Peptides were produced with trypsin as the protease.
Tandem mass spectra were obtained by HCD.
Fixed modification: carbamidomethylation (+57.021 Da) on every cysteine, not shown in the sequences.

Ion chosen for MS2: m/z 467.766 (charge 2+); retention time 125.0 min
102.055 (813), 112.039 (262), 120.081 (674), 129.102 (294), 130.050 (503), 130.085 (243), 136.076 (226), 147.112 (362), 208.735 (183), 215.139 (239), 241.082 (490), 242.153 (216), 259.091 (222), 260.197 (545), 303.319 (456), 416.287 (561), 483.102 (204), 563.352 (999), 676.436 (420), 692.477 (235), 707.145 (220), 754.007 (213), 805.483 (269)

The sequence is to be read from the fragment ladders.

Taking the precursor at m/z 467.766 with its charge of 2+, we get a neutral mass of 933.517 Da.

For the y series, read from the C-terminus and start from water plus a proton (19.018):
y1 147.112: +128.094 = K
y2 260.197: +113.085 = L/I
y? 416.287: +156.090 = perhaps R, or G + V (order unknown)
y? 563.352: +147.065 = F
y? 676.436: +113.084 = L/I
y? 805.483: +129.047 = E
What is left from the last y ion to MH+: 129.04 = perhaps E

b series, N-terminal residue first, counted from a proton (1.007):
b1 130.050: +129.043 = perhaps E
b2 259.091: +129.041 = E

Reading, N- to C-terminus: (129.043 Da)ELF(156.090 Da)LK (unresolved stretches are given as masses). Mass does not tell L from I, so L stands for either.

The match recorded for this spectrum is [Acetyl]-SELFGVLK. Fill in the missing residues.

[Acetyl]-S weighs 129.043, for the gap of 129.043.
GV weighs 156.090, for the gap of 156.090.
Calculated mass 933.517 Da; observed 933.517 Da.

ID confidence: very high
Ion assignments:
102.06  a1
120.08  immonium F
129.10  y1-H2O
130.05  b1
130.09  y1-NH3
147.11  y1
241.08  b2-H2O
259.09  b2
260.20  y2
416.29  y4
563.35  y5
676.44  y6
805.48  y7